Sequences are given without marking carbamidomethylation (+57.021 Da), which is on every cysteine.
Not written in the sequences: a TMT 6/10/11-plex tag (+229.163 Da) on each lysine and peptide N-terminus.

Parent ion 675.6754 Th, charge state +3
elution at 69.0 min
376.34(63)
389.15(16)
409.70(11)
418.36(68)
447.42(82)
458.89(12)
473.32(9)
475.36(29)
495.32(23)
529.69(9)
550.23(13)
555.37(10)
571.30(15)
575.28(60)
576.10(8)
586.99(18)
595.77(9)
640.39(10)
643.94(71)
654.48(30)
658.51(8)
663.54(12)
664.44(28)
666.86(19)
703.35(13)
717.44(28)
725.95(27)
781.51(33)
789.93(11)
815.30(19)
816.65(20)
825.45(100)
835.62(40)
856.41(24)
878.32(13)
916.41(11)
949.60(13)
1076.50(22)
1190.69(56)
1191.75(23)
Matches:
1. NGAVDETCNPYQAK - 0.99
Calculated monoisotopic mass: 2024.0039 Da; Error: +0.2 ppm; Explained intensity: 66%; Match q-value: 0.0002; Observed mass: 2024.004 Da; Order not fixed by the main ion series: N1-V4, D5-E6, P10-Y11
What each peak is: 376.34 (y1), 418.36 (y5(2+)), 447.42 (y2), 458.89 (b7(2+)), 475.36 (y6(2+)), 555.37 (y7(2+)), 571.30 (b4), 575.28 (y3), 576.10 (y3 isotope), 586.99 (b9-18(2+)), 595.77 (b9(2+)), 725.95 (b11(2+)), 789.93 (b12(2+)), 815.30 (b6), 816.65 (b13-18(2+)), 825.45 (b13(2+)), 835.62 (y5), 916.41 (b7), 949.60 (y6), 1076.50 (b8), 1190.69 (b9), 1191.75 (b9 isotope)

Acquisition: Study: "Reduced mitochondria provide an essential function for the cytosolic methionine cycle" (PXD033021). The sample was taken from Paratrimastix pyriformis. The peptides result from digestion with trypsin. Mass spectrometer: Orbitrap Fusion. Fragmentation method: CID. Fragment tolerance: 0.5 m/z.